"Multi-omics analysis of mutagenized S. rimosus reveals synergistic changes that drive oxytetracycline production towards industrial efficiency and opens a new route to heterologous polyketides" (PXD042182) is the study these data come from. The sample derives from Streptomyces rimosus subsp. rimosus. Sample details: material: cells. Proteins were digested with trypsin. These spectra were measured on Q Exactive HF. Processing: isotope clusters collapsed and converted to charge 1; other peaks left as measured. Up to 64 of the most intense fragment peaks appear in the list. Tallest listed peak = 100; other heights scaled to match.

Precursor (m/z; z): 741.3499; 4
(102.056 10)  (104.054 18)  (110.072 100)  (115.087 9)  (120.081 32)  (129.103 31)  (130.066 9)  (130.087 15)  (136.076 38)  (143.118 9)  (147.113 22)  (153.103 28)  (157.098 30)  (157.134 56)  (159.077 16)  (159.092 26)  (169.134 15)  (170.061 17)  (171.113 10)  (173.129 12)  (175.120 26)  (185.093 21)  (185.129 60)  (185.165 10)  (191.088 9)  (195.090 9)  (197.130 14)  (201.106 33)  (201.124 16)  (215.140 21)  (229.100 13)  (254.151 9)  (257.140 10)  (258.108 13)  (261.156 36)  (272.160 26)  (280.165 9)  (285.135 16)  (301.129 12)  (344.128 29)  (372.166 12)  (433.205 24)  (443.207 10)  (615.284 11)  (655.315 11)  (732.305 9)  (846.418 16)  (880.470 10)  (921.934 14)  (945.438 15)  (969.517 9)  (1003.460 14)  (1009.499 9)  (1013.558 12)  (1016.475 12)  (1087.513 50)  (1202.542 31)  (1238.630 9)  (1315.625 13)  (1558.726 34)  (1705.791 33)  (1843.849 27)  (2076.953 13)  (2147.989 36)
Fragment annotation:
147.113,y1 +K
261.156,y3 +GG
433.205,y5 +GD
945.438,y10
1016.475,y11 +A
1087.513,y12 +A
1202.542,y13 +D
1315.625,y14 +I
1558.726,y16 +GW
1705.791,y17 +F
921.934,y18^2 +H
1003.460,y19^2 +Y
2076.953,y20 +A
2147.989,y21 +A
185.129,b2 +LA
272.160,b3 +S
615.284,b6 +PMD
129.103,y1-18
130.087,y1-17
254.151,b3-18
157.134,a2
143.118,int(VA-28)
157.098,int(SP-28)
159.077,int(AS)
171.113,int(VA)
173.129,int(TV-28)
185.093,int(SP)
201.106,int(PM-28)
201.124,int(TV)
229.100,int(PM)
257.140,int(HF-28)
258.108,int(DAA)
285.135,int(HF)
301.129,int(YH)
344.128,int(PMD)
372.166,int(AYH)
443.207,int(AAYH)
104.054,imm M
110.072,imm H
120.081,imm F
136.076,imm Y
159.092,imm W
Sequence: LASPMDTVAAYHFGWIDAAGRPSDGDGGK
Confidence in the match: 99%
Precursor error: -0.4 ppm
Bond coverage: 17 of 28
Protein match: (2E,6E)-farnesyl diphosphate synthase (SRIMR7_05800, A0ABY3YV57)
Organism: Streptomyces rimosus